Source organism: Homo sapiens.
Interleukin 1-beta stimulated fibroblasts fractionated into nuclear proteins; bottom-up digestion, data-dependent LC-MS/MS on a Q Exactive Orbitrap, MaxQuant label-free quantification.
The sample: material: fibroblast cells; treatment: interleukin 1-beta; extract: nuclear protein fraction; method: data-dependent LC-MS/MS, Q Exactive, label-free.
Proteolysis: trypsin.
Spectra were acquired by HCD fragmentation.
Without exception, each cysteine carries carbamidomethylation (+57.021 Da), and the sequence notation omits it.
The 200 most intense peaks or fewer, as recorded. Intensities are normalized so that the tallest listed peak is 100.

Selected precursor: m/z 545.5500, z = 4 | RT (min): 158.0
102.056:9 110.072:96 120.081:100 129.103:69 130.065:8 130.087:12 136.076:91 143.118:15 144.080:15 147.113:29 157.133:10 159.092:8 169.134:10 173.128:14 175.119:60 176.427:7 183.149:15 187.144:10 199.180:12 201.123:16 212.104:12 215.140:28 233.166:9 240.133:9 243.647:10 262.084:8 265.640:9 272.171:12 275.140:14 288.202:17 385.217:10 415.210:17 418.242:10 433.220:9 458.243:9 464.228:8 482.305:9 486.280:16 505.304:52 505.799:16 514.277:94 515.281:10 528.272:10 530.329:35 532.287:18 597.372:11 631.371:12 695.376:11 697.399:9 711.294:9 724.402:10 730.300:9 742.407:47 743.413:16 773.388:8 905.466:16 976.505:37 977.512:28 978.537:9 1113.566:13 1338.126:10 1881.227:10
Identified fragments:
* 175.119 = y1 +R
* 288.202 = y2 +I
* 530.329 = y4 +EL
* 742.407 = y6 +PD
* 905.466 = y7 +Y
* 976.505 = y8 +A
* 1113.566 = y9 +H
* 433.220 = b3 +EFR
* 532.287 = b4 +V
* 415.210 = b3-H2O
* 514.277 = b4-H2O
* 102.056 = a1
* 212.104 = internal GPG
* 110.072 = imm H
* 120.081 = imm F
* 136.076 = imm Y
* 515.281 = b4-H2O iso1
* 743.413 = y6 iso1
* 977.512 = y8 iso1
Sequence: EFRVPLGPGLHAYPDELIR
Probability: 99%
Mods: none; Chemical formula: C101H155N27O27; Matched intensity: 55%; Bond coverage: 9 of 18; Protein match: Cullin-7 (CUL7, Q14999); Location: 9-27; Residues the ladder does not order: E1-R3, P5-L10, P14-D15, E16-L17